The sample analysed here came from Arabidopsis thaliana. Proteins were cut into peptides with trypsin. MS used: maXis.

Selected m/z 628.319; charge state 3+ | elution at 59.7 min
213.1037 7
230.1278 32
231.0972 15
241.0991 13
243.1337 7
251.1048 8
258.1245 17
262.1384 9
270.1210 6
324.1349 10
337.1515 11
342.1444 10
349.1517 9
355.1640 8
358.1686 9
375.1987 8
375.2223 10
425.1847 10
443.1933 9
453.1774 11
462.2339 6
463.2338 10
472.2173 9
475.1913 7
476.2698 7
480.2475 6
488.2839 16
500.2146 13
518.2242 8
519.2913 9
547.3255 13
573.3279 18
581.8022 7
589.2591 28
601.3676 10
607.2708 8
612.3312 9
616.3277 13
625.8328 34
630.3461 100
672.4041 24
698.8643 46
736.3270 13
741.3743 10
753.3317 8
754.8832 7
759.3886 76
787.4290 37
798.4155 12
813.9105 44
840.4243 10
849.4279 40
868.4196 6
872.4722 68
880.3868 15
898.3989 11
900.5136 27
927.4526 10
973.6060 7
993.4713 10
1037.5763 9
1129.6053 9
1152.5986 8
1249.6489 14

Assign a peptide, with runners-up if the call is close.
EAATYAFGSILEGPTIDK (near certain)

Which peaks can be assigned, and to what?
262.1384 = y2+, 375.2223 = y3+, 476.2698 = y4+, 573.3279 = y5+, 630.3461 = y6+, 759.3886 = y7+, 872.4722 = y8+, 1129.6053 = y11+, 607.2708 = b6+, 898.3989 = b9+, 230.1278 = y4-NH3++, 612.3312 = y6-H2O+, 741.3743 = y7-H2O+, 355.1640 = b4-H2O+, 518.2242 = b5-H2O+, 589.2591 = b6-H2O+, 736.3270 = b7-H2O+, 880.3868 = b9-H2O+, 993.4713 = b10-H2O+, 243.1337 = internal LE